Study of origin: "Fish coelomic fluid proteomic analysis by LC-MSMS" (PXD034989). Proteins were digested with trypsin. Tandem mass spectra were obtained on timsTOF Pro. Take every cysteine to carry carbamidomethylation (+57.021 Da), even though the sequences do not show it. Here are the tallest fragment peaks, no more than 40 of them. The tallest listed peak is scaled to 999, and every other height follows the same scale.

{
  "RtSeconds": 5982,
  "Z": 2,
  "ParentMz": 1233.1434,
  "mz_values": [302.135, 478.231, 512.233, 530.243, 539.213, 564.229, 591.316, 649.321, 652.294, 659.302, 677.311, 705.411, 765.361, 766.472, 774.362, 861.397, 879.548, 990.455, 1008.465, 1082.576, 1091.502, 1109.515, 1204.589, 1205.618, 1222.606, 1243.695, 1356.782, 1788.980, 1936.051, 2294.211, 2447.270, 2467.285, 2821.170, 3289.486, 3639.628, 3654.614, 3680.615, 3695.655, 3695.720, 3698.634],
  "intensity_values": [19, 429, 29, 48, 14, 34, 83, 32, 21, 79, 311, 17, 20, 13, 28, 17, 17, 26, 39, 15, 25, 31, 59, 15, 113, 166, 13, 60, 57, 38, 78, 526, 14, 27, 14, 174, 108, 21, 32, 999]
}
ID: TAELDFPSFTIPLTDLIIPSM[Oxidation]K
Confidence: very likely
Mods: oxidation on M21; Formula: C114H181N23O35S; Monoisotopic mass: 2464.2811 Da; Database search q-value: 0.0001; Order not shown by the fragments: T1-E3, L4-D5, P12-I17, P19-K22
Assignments: 478.231 [y4+], 591.316 [y5+], 1243.695 [y11+], 1356.782 [y12+], 1788.980 [y16+], 1936.051 [y17+], 1082.576 [y19++], 302.135 [b3+], 530.243 [b5+], 677.311 [b6+], 774.362 [b7+], 861.397 [b8+], 1008.465 [b9+], 1109.515 [b10+], 1222.606 [b11+], 512.233 [b5-H2O+], 659.302 [b6-H2O+], 990.455 [b9-H2O+], 1091.502 [b10-H2O+], 1204.589 [b11-H2O+], 649.321 [a6+]